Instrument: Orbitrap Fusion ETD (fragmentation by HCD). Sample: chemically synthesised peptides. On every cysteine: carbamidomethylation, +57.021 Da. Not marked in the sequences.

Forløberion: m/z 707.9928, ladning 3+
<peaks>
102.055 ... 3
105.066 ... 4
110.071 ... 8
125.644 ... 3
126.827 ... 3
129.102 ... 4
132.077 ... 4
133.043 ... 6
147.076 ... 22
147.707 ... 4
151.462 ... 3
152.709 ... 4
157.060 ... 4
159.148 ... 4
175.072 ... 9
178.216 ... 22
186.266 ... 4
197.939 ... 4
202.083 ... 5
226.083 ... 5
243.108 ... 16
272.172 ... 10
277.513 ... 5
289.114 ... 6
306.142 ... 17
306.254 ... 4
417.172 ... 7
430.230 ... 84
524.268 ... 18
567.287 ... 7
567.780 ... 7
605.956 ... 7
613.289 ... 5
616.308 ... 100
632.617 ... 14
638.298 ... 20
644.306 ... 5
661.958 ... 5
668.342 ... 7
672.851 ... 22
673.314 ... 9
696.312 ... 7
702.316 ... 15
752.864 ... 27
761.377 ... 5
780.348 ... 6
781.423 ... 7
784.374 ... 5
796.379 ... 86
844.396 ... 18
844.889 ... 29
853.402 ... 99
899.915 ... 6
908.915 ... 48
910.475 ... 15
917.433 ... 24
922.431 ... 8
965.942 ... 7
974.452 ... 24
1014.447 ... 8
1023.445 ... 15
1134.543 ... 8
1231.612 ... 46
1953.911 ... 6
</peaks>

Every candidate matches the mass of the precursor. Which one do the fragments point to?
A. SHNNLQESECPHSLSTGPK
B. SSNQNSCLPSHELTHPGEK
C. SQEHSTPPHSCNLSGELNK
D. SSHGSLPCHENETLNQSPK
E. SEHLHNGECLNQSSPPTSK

SSNQNSCLPSHELTHPGEK, choice B.

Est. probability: 0.99
Fragment annotation: y4+ 430.230, y5+ 567.287, y6+ 668.342, y7+ 781.423, y8+ 910.475, y9++ 524.268, y10+ 1134.543, y10++ 567.780, y11+ 1231.612, y11++ 616.308, y12++ 672.851, y13++ 752.864, y14++ 796.379, y15++ 853.402, y16++ 917.433, y17++ 974.452, b2+ 175.072, b3+ 289.114, b4+ 417.172, y1-H2O+ 129.102, y15-H2O++ 844.396, y15-NH3++ 844.889, y16-NH3++ 908.915, y17-NH3++ 965.942, b2-H2O+ 157.060, a2+ 147.076, p-NH3+++ 702.316, int SN 202.083, int NQ 243.108, immonium E 102.055, immonium H 110.071, immonium C(cam) 133.043